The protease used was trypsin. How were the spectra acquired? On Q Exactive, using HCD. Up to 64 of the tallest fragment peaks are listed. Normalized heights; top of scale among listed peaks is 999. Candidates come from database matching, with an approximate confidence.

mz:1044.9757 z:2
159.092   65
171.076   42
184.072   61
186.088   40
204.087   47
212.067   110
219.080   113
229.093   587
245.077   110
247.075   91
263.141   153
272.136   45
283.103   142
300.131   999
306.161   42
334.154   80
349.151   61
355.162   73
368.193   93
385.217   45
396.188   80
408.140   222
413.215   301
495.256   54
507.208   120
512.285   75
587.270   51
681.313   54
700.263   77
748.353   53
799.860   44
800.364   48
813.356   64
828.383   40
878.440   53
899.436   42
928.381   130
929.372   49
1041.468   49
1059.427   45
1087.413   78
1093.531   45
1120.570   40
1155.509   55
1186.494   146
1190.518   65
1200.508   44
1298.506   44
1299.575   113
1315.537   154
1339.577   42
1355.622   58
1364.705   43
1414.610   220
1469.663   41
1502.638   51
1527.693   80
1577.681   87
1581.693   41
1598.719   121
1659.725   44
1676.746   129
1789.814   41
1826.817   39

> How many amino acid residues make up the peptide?
Residues: 18.

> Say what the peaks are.
263.141 = y2 +ML, 1190.518 = y10, 1577.681 = y13 +C(cam)NI, 1676.746 = y14 +V, 1789.814 = y15 +I, 229.093 = b2 +NN, 300.131 = b3 +A, 413.215 = b4 +I, 512.285 = b5 +V, 899.436 = b8 +C(cam)NI, 1093.531 = b10 +GH, 1355.622 = b12 +FD, 1469.663 = b13 +N, 1598.719 = b14 +E, 799.860 = b14++, 1826.817 = b16 +ID, 1659.725 = y14-NH3, 212.067 = b2-NH3, 283.103 = b3-NH3, 396.188 = b4-NH3, 495.256 = b5-NH3, 1581.693 = b14-NH3, 272.136 = a3, 385.217 = a4, 186.088 = internal-NA, 219.080 = internal-DM-CO, 247.075 = internal-DM, 800.364 = b14++ 13C

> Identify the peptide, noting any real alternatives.
NNAIVC(cam)NIGHFDNEIDML - 99%

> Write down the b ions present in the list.
b2, b3, b4, b5, b8, b10, b12, b13, b14 and b16.

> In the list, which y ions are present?
y2, y10, y13, y14 and y15.

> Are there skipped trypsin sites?
The peptide contains none.